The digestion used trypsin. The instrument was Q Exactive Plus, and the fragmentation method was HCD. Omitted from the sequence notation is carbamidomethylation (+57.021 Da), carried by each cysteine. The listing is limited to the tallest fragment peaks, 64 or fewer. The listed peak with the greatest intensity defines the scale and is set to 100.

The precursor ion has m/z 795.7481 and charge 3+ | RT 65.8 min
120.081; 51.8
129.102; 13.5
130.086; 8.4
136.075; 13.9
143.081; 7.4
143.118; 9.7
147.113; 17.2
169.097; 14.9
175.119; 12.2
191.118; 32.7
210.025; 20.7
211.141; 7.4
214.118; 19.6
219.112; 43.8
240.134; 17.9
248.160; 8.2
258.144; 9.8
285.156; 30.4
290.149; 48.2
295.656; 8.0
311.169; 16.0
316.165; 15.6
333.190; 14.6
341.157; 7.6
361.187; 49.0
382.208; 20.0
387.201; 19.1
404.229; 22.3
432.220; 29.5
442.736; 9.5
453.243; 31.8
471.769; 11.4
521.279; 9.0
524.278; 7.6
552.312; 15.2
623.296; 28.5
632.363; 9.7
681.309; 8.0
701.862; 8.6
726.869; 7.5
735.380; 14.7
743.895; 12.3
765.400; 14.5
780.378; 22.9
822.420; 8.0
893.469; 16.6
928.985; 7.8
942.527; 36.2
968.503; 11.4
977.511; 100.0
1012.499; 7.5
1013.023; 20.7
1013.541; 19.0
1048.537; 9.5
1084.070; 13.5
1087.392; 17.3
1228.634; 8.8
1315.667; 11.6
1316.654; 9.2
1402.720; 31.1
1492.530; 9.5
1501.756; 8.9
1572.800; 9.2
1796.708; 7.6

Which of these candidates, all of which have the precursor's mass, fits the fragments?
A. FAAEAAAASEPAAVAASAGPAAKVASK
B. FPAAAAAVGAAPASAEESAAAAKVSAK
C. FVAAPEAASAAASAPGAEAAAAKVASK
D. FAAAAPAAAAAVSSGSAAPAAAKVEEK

Answer: D (FAAAAPAAAAAVSSGSAAPAAAKVEEK).

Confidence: high
Fragment matches:
mz,ion
120.081,imm. F
129.102,y1-H2O
130.086,y1-NH3
143.081,AA internal
147.113,y1
169.097,AP internal
191.118,a2
214.118,AAA internal
219.112,b2
240.134,AAP internal
258.144,y2-H2O
285.156,AAAA internal
290.149,b3
311.169,AAAP internal
333.190,a4
361.187,b4
382.208,PAAAA internal
404.229,a5
432.220,b5
453.243,PAAAAA internal
471.769,y9++
632.363,y5
701.862,y15++
822.420,y18++
893.469,y20++
928.985,y21++
942.527,y9
968.503,y22-H2O++
977.511,y22++
1013.023,y23++
1048.537,y24++
1084.070,y25++
1228.634,y13
1315.667,y14
1402.720,y15
1501.756,y16
1572.800,y17